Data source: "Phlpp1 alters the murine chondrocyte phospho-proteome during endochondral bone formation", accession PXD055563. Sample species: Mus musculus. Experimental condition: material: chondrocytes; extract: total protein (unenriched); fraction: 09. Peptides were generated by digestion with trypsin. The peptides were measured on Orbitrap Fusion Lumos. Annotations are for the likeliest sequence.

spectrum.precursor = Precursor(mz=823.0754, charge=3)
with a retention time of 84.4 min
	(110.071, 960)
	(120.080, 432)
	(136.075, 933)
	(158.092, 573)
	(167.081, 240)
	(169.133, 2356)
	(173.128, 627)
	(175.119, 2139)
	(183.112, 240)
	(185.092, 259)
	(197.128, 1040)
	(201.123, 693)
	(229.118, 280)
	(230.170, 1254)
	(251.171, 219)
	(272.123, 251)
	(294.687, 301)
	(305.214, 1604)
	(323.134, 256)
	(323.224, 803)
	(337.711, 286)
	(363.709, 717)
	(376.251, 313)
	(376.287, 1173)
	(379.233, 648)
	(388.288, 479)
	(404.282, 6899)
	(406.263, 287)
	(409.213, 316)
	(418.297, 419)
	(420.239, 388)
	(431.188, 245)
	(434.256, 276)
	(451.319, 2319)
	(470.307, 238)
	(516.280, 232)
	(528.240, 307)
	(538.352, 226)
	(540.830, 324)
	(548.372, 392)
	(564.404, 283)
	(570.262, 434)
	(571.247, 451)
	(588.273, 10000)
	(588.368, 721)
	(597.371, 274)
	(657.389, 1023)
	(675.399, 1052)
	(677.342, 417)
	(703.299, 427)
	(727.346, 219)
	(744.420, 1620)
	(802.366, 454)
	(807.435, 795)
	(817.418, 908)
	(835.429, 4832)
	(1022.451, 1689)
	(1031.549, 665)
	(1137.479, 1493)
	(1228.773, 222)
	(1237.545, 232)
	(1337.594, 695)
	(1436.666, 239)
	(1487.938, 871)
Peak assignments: 175.119 y1, 588.273 y6, 703.299 y7, 802.366 y8, 1022.451 y10, 1137.479 y11, 1337.594 y13, 1436.666 y14, 404.282 b1, 588.368 b3, 675.399 b4, 835.429 b5, 1031.549 b7, 158.092 y1-NH3, 570.262 y6-H2O, 571.247 y6-NH3, 657.389 b4-H2O, 817.418 b5-H2O, 376.287 a1, 807.435 a5, 167.081 PS-H2O internal, 169.133 PV-CO internal, 173.128 VT-CO internal, 183.112 VT-H2O internal, 185.092 PS internal, 197.128 PV internal, 201.123 VT internal, 272.123 PSS internal, 136.075 imm(Y), 305.214 whole tag
Match: [+304.2071]-VPSSC[+57.0215]PVVTVDGYVDPSGGDR
Conf.: near certain, 99%
Alternatives: none found
Mods: a TMTpro tag on the N-terminus and carbamidomethylation on C5
Molecular formula: C99[13C]7H168N26[15N]2O37S
Calculated monoisotopic mass: 2466.2021 Da
Precursor error: +0.9 ppm
Share of listed intensity explained: 72%
From protein: Mothers against decapentaplegic homolog 4 (Smad4, P97471)
Observed mass: 2466.204 Da
Order not shown by the fragments: P2-S3, P6-V7, T9-V10, G12-Y13, P16-D20